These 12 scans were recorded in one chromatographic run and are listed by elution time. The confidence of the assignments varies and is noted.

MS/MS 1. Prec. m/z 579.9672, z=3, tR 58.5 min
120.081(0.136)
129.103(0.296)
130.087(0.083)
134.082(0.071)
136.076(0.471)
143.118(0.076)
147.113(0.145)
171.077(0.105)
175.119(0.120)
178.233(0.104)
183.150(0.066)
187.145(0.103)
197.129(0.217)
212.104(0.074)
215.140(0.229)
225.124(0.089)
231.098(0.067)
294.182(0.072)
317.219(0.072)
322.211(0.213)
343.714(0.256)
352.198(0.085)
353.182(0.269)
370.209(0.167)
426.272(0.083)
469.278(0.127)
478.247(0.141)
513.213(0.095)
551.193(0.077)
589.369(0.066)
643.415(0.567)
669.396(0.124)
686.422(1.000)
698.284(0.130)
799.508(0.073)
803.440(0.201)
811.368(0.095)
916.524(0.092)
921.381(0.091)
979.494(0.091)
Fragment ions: y1-H2O = 129.10 | y1-NH3 = 130.09 | Imm-Y = 136.08 | y1 = 147.11 | a2 = 215.14 | b2-H2O = 225.12 | y3 = 317.22 | y6++ = 343.71 | internal-PTK[Carbamyl]-H2O = 352.20 | b3-H2O = 353.18 | internal-PTK[Carbamyl] = 370.21 | internal-PTK[Carbamyl]V = 469.28 | b4-H2O = 513.21 | y5 = 589.37 | y6-NH3 = 669.40 | y6 = 686.42 | y7 = 799.51 | b8-H2O = 921.38
Top hit: EIQC[Carbamidomethyl]SGYTLPTK[Carbamyl]VAK
P(correct): 40%
Not ruled out: none

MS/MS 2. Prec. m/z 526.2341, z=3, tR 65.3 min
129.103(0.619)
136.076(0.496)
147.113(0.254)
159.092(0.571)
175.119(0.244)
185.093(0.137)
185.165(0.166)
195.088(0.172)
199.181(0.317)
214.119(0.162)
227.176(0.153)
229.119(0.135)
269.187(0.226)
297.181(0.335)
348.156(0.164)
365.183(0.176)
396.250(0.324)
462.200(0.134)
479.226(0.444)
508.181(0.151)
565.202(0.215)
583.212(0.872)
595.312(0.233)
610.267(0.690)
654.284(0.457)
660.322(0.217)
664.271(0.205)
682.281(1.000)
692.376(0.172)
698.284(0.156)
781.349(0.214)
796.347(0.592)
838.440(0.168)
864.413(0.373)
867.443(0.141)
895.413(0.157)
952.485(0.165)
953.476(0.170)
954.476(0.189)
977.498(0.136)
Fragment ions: y1-H2O = 129.10 | y1 = 147.11 | Imm-W = 159.09 | b2 = 195.09 | y2-NH3 = 348.16 | y2 = 365.18 | y3-NH3 = 462.20 | y3 = 479.23 | b5-H2O = 508.18 | b6-H2O = 565.20 | b6 = 583.21 | y4 = 610.27 | a7 = 654.28 | b7-H2O = 664.27 | b7 = 682.28 | b8 = 781.35 | y5 = 796.35 | y6 = 895.41
Top hit: HGTDDGVVWMNW[Dioxidation]K
P(correct): 90%
Not ruled out: none
Formula: C69H97N19O22S
Mass error: +1.8 ppm
Backbone bonds with an ion: 8 of 12
Protein's organism: Homo sapiens

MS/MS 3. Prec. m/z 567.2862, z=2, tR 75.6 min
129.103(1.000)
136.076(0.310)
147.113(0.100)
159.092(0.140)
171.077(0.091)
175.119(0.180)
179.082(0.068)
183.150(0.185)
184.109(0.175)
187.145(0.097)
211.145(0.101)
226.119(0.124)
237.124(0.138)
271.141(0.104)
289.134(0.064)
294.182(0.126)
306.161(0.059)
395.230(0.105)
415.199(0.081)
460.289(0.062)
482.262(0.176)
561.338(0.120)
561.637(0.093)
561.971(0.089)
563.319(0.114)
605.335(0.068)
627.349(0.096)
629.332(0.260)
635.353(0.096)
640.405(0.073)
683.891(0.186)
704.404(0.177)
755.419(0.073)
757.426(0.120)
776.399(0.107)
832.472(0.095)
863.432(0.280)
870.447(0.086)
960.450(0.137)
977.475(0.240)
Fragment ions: a1 = 129.10 | y1 = 147.11 | b2 = 271.14 | y2 = 294.18 | y5-H2O++ = 306.16 | y3 = 395.23 | y4 = 482.26 | y5 = 629.33 | y6 = 776.40 | y7 = 863.43 | y8-NH3 = 960.45 | y8 = 977.48
Top hit: [Carbamidomethyl]-VNSFFSTFK
P(correct): 85%
Not ruled out: none
Formula: C54H76N12O15
Mass error: +2.2 ppm
Backbone bonds with an ion: 8 of 8
Protein's organism: Homo sapiens

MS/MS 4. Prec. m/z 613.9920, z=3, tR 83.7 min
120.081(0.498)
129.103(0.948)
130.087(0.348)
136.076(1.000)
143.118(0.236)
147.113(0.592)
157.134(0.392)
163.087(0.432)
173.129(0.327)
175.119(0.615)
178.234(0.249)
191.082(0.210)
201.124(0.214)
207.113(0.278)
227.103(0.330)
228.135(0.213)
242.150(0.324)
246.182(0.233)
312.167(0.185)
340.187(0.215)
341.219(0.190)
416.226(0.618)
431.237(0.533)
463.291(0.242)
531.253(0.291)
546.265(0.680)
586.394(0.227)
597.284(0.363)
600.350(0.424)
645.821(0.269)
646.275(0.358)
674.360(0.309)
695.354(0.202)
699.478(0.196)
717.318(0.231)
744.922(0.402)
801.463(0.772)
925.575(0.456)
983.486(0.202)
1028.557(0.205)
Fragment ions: Imm-F = 120.08 | y1-H2O = 129.10 | y1-NH3 = 130.09 | y1 = 147.11 | a1 = 163.09 | b1 = 191.08 | y2 = 246.18 | internal-PEI = 340.19 | internal-ILN = 341.22 | y8++ = 463.29 | y5 = 586.39 | y6 = 699.48 | y8 = 925.58
Top hit: [Carbamyl]-FDEHQSKPEILNLVK
P(correct): 35%
Not ruled out: none

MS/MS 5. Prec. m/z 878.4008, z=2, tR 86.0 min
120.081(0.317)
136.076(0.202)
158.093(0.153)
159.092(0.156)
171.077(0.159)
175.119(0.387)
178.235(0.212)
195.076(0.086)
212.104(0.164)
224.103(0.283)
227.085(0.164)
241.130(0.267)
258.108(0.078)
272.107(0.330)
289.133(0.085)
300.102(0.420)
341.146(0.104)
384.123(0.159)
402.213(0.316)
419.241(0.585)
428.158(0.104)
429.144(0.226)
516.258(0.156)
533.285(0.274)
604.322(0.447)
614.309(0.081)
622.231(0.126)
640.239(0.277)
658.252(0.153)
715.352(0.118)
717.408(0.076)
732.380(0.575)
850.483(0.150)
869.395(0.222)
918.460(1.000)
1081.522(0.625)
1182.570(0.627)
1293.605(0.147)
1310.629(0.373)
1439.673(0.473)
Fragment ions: Imm-F = 120.08 | Imm-Y = 136.08 | y1-NH3 = 158.09 | Imm-W = 159.09 | y1 = 175.12 | internal-NP = 212.10 | internal-EQ = 258.11 | a2 = 289.13 | b2-NH3 = 300.10 | y3-NH3 = 402.21 | y3 = 419.24 | b3-H2O = 428.16 | b3-NH3 = 429.14 | y4-NH3 = 516.26 | y4 = 533.29 | y5 = 604.32 | b5-NH3 = 658.25 | y6-NH3 = 715.35 | y6 = 732.38 | precursor-H2O++ = 869.40 | y7 = 918.46 | y8 = 1081.52 | y9 = 1182.57 | y10-NH3 = 1293.61 | y10 = 1310.63 | y11 = 1439.67
Top hit: QM[Carbamidomethyl]EQTYWQANPFR
P(correct): 65%
Not ruled out: none

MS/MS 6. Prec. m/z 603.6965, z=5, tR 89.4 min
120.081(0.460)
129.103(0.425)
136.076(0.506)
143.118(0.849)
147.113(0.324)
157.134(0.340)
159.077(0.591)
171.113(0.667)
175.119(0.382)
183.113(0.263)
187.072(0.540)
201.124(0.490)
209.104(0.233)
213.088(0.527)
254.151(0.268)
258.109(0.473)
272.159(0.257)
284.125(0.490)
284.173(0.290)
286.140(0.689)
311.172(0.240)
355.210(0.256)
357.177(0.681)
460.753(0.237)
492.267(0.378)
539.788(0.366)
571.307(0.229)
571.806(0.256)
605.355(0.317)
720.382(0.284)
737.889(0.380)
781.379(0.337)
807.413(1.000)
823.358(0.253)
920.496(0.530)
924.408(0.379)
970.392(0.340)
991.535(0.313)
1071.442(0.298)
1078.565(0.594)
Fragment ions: y1-H2O = 129.10 | a2 = 143.12 | y1 = 147.11 | internal-SA = 159.08 | b2 = 171.11 | internal-LS-H2O = 183.11 | internal-AD = 187.07 | internal-LS = 201.12 | internal-AH = 209.10 | internal-PN[Deamidated] = 213.09 | internal-ALS-H2O = 254.15 | internal-ADA = 258.11 | internal-ALS = 272.16 | internal-PN[Deamidated]A = 284.13 | y2 = 284.17 | b3 = 286.14 | y3 = 355.21 | b4 = 357.18 | y8++ = 460.75 | y4 = 492.27 | y10++ = 539.79 | b6 = 571.31 | y5 = 605.36 | y6 = 720.38 | y14++ = 737.89 | y7 = 807.41 | y8 = 920.50 | y9 = 991.54 | y10 = 1078.57
Top hit: VADALTN[Deamidated]AVAHVDDM[Oxidation]PN[Deamidated]ALSALSDLHAHK
P(correct): 80%
Not ruled out: none

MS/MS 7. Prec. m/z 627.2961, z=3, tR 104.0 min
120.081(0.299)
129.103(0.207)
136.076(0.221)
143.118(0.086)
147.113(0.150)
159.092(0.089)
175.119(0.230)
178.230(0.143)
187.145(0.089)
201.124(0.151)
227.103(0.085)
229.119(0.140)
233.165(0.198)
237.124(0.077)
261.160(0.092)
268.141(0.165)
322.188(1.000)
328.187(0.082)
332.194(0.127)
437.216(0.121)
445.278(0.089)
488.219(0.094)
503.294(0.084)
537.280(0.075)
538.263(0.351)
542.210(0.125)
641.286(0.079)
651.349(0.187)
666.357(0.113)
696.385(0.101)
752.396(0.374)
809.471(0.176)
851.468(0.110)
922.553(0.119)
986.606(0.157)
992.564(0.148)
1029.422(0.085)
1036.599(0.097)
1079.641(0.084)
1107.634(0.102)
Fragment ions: Imm-F = 120.08 | y1 = 175.12 | a2 = 201.12 | internal-PE = 227.10 | b2 = 229.12 | y2 = 322.19 | b3 = 328.19 | y3 = 437.22 | b4 = 488.22 | y4 = 538.26 | internal-PEN[Deamidated]AE = 542.21 | y5 = 651.35 | y6 = 752.40 | y7 = 851.47 | b9 = 1029.42
Top hit: IDVC[Carbamidomethyl]PEN[Deamidated]AEVTLTDFR
P(correct): 95%
Not ruled out: none
Formula: C80H126N20O30S
Mass error: -0.3 ppm
Backbone bonds with an ion: 10 of 15

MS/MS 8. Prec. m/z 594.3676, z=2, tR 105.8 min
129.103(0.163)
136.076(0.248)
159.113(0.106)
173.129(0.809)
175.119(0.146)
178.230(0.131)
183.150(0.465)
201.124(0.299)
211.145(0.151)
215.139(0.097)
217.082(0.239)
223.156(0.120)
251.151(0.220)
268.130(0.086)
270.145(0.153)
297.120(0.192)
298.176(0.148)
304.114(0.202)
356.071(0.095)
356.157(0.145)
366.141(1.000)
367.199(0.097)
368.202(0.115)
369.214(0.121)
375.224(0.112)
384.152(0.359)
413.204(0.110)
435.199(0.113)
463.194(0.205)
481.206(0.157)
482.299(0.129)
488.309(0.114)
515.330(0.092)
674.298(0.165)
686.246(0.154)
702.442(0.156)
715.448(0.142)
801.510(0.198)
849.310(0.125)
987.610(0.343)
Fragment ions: y1-H2O = 129.10 | a2 = 173.13 | b2 = 201.12 | b3-H2O = 270.15 | b4-H2O = 369.21 | y3 = 375.22 | y4 = 488.31 | y6 = 702.44 | y7 = 801.51 | y9 = 987.61
Top hit: SISVVTIILDK
P(correct): 99%
Not ruled out: none
Formula: C54H98N12O17
Mass error: +2.8 ppm
Backbone bonds with an ion: 5 of 10
Protein's organism: Homo sapiens
Cleavage: one end was not made by the enzyme

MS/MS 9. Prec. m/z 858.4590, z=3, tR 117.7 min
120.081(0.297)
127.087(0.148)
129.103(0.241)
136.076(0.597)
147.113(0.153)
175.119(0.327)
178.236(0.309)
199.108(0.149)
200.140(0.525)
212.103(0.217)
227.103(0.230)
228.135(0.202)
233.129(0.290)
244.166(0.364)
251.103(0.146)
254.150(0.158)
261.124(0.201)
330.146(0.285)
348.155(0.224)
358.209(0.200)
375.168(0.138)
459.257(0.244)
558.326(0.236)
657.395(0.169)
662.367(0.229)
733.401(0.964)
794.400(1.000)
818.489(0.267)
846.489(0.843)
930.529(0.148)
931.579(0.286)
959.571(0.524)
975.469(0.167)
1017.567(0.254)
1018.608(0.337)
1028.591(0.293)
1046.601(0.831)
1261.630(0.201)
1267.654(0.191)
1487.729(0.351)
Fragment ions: y1-H2O = 129.10 | Imm-Y = 136.08 | y1 = 147.11 | internal-NP = 212.10 | internal-PY-CO = 233.13 | y2 = 244.17 | internal-YS = 251.10 | internal-PY = 261.12 | internal-SPY-H2O = 330.15 | internal-SPY = 348.16 | y3 = 358.21 | y4 = 459.26 | y5 = 558.33 | y6 = 657.40 | b5 = 662.37 | b6 = 733.40 | a7 = 818.49 | b7 = 846.49 | y9 = 930.53 | a8 = 931.58 | b8 = 959.57 | y10 = 1017.57 | a9 = 1018.61 | b9-H2O = 1028.59 | b9 = 1046.60 | y12 = 1267.65
Top hit: [Carbamidomethyl]-RYTIAALLSPYSYSTTAVVTNPK
P(correct): 55%
Not ruled out: none

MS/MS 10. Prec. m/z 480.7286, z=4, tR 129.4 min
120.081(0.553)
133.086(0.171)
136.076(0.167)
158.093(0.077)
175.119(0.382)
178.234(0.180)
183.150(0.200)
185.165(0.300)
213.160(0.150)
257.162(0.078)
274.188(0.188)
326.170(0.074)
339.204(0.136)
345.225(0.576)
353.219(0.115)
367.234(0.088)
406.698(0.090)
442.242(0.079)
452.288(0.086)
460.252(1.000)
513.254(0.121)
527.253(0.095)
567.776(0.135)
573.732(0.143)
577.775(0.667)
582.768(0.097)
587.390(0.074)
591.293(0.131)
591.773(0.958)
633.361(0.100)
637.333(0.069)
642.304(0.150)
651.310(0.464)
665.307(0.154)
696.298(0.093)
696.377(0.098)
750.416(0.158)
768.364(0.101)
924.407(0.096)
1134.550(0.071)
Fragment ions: Imm-F = 120.08 | y1-NH3 = 158.09 | y1 = 175.12 | a2 = 185.17 | b2 = 213.16 | y2-NH3 = 257.16 | y2 = 274.19 | y3 = 345.23 | y4-H2O = 442.24 | y4 = 460.25 | y5 = 591.29
Top hit: LVVTFVDPSGEFMDAVR + a calcium ion in place of two protons (+37.947 Da) (site open)
P(correct): 40%
Not ruled out: none

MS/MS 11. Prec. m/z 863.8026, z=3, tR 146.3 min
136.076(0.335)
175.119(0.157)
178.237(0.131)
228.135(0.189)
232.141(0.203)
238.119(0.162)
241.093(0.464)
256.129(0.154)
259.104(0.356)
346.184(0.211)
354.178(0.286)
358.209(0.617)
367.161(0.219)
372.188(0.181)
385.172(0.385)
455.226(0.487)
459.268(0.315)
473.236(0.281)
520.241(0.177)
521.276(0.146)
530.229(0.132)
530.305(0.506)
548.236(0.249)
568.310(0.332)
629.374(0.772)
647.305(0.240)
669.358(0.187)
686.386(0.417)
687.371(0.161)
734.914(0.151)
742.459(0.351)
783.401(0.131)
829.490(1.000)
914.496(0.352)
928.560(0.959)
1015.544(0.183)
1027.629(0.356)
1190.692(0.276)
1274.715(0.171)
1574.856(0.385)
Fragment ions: Imm-Y = 136.08 | y1 = 175.12 | internal-NL = 228.14 | y2 = 232.14 | internal-TPG-H2O = 238.12 | b2-H2O = 241.09 | internal-TPG = 256.13 | b2 = 259.10 | y3 = 346.18 | b3-H2O = 354.18 | b3 = 372.19 | internal-PGTE = 385.17 | b4-H2O = 455.23 | y4 = 459.27 | b4 = 473.24 | y5 = 530.31 | internal-PGTEY = 548.24 | b5-H2O = 568.31 | y6 = 629.37 | internal-PGTEYV = 647.31 | b6-H2O = 669.36 | b6 = 687.37 | y7 = 742.46 | b7-H2O = 783.40 | y8 = 829.49 | b8 = 914.50 | y9 = 928.56 | b9 = 1015.54 | y10 = 1027.63 | y11 = 1190.69 | y15 = 1574.86
Top hit: [Carbamidomethyl]-NSITLTNLTPGTEYVVSIVALNGR
P(correct): 75%
Not ruled out: none

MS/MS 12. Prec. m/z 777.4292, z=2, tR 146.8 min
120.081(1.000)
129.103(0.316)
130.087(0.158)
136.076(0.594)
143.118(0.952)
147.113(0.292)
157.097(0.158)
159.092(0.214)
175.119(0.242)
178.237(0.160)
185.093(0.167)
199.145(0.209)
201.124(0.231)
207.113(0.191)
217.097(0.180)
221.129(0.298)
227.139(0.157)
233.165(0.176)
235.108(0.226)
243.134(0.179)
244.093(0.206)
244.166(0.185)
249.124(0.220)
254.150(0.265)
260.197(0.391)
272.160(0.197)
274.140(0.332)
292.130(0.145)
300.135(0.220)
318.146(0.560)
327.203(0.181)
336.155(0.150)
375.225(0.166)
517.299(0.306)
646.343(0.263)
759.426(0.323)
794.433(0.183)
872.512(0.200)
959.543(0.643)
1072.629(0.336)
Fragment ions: Imm-F = 120.08 | y1-H2O = 129.10 | y1-NH3 = 130.09 | Imm-Y = 136.08 | a1 = 143.12 | y1 = 147.11 | a2 = 244.17 | b2-H2O = 254.15 | y2 = 260.20 | b2 = 272.16 | y6 = 794.43
Top hit: [Carbamidomethyl]-ITFELVYEELLK
P(correct): 40%
Not ruled out: none

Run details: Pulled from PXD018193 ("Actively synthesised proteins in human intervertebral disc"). Taxon: Homo sapiens. Cleavage enzyme: trypsin. The measurements used Orbitrap Fusion Lumos as the mass spectrometer and HCD for fragmentation.